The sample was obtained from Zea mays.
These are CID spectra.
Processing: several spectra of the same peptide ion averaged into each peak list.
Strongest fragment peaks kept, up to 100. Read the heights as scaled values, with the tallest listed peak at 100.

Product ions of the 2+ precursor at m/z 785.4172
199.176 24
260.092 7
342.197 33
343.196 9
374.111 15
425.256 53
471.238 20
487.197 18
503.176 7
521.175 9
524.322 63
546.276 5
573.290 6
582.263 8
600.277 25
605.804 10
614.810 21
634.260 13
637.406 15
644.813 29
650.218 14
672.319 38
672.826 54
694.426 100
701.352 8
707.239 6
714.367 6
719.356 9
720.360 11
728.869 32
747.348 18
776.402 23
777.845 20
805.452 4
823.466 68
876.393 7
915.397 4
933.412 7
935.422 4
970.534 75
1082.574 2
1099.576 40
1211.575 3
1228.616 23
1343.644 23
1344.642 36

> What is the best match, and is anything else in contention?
{"LIDEEFEGIVHLR": "99%"}

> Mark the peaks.
199.176 is a2; 342.197 is b3; 343.196 is b3 M+1; 374.111 is internal DEE; 425.256 is y3; 471.238 is b4; 487.197 is internal IDEE; 521.175 is internal DEEF; 524.322 is y4; 582.263 is b5-H2O; 600.277 is b5; 605.804 is y10-H2O++; 614.810 is y10++; 637.406 is y5; 672.319 is y11++; 672.826 is y11++ M+1; 694.426 is y6; 719.356 is a6; 720.360 is y12-NH3++; 728.869 is y12++; 747.348 is b6; 776.402 is prec-H2O++; 805.452 is y7-H2O; 823.466 is y7; 876.393 is b7; 915.397 is b8-H2O; 933.412 is b8; 970.534 is y8; 1099.576 is y9; 1211.575 is y10-NH3; 1228.616 is y10; 1343.644 is y11; 1344.642 is y11 M+1

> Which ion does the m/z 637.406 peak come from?
m/z 637.406 is due to y5, that is, the last 5 residues (IVHLR), charge 1+.